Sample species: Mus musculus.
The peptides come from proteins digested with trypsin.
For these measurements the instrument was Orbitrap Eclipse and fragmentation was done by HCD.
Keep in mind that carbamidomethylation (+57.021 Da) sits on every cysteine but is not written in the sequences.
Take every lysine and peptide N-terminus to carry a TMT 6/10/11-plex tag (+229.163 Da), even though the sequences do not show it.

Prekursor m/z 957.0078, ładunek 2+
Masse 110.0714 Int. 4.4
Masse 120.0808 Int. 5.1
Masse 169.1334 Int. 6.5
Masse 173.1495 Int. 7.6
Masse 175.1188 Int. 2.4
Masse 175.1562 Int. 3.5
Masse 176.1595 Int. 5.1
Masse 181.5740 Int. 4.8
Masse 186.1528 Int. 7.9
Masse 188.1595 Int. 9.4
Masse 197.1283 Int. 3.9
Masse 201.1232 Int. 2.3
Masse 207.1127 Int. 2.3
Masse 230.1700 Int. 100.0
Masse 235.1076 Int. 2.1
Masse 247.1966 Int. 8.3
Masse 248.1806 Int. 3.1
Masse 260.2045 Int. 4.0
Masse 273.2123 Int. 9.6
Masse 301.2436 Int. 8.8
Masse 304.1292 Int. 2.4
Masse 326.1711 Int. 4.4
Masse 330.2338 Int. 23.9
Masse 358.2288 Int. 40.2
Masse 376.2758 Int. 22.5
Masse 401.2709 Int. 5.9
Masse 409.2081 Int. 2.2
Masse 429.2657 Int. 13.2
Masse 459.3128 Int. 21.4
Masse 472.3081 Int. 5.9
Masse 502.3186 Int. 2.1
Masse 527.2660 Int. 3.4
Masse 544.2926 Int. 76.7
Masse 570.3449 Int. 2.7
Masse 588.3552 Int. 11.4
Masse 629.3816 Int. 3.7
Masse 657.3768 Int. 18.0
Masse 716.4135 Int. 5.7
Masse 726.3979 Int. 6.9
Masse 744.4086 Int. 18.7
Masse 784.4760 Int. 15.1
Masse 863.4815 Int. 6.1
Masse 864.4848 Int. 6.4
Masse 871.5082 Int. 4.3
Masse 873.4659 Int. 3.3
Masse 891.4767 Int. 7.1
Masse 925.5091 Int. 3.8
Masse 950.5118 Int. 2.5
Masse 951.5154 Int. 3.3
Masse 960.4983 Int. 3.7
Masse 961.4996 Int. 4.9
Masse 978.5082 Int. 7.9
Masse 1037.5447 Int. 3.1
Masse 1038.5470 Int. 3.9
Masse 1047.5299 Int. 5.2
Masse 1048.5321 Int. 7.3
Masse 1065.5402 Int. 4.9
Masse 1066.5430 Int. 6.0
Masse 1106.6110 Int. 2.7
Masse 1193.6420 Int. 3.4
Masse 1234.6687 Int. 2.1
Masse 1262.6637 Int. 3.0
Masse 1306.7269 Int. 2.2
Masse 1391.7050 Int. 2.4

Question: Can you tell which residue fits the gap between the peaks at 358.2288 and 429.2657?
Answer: Delta = 71.0369; match: alanine (A) (residue mass 71.0371).

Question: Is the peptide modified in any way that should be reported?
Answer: Yes, it has oxidation on M12.

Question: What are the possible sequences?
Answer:
1. QADLSFSSPVEM[Oxidation]K - confident

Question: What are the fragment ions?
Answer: 376.2758: y1; 358.2288: b1; 429.2657: b2; 544.2926: b3; 657.3768: b4; 744.4086: b5; 891.4767: b6; 978.5082: b7; 1065.5402: b8; 459.3128: y2-CH4SO; 588.3552: y3-CH4SO; 784.4760: y5-CH4SO; 871.5082: y6-CH4SO; 527.2660: b3-NH3; 726.3979: b5-H2O; 873.4659: b6-H2O; 960.4983: b7-H2O; 1047.5299: b8-H2O; 330.2338: a1; 401.2709: a2; 629.3816: a4; 716.4135: a5; 863.4815: a6; 950.5118: a7; 1037.5447: a8; 169.1334: internal PV-CO; 197.1283: internal PV; 201.1232: internal LS; 207.1127: internal SF-CO; 235.1076: internal SF; 326.1711: internal PVE; 120.0808: imm. F; 230.1700: whole tag; 864.4848: a6 isotope; 1038.5470: a8 isotope; 1066.5430: b8 isotope